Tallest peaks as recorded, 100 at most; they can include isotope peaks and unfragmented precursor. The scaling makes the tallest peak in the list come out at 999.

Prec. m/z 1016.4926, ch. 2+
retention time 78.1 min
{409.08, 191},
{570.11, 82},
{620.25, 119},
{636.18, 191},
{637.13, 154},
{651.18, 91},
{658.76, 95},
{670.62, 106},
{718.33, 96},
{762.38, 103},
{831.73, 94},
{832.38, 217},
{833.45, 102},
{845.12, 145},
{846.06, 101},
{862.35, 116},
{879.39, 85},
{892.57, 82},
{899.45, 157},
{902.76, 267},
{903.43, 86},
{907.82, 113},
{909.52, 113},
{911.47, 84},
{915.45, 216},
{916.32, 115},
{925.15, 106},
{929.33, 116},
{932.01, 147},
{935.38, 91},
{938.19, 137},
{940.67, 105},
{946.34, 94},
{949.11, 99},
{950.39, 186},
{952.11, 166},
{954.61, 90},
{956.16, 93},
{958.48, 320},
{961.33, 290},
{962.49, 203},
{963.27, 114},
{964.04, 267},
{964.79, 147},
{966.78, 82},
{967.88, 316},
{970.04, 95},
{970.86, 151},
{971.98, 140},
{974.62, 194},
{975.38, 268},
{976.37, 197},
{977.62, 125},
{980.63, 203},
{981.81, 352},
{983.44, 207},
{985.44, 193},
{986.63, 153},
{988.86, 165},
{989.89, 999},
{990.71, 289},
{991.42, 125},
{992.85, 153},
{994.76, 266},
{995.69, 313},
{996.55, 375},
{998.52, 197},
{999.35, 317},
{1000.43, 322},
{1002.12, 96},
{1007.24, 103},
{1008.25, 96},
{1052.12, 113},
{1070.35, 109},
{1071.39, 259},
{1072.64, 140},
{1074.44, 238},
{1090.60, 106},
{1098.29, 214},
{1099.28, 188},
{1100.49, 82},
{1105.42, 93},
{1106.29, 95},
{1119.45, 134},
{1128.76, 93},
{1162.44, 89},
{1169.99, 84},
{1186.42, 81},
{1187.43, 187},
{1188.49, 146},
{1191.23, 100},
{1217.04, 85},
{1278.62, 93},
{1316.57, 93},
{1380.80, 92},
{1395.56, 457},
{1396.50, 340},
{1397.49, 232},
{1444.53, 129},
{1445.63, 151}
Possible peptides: {"GHYTEGAELIENVMDVVR": "90%"}
Modified residues: none; Formula: C87H138N24O30S; Calculated monoisotopic mass: 2030.9731 Da; Cleavages seen: 6 of 17; Neutral mass: 2030.971 Da; Order not shown by the fragments: G1-A7, V13-R18
Assignments:
y6: 718.33
y7 +N: 832.38
y8 +E: 961.33
y9 +I: 1074.44
y11 +EL: 1316.57
y11 2+: 658.76
b8: 845.12
b9 +L: 958.48
b10 +I: 1071.39
b5-H2O: 570.11
b13-H2O: 1395.56
y7 isotope: 833.45
b8 isotope: 846.06
y8 isotope: 962.49
b13-H2O isotope: 1396.50

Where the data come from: Protein cleavage by trypsin. Which fragmentation method? CID. Expect fragment mass errors of up to 0.5 m/z.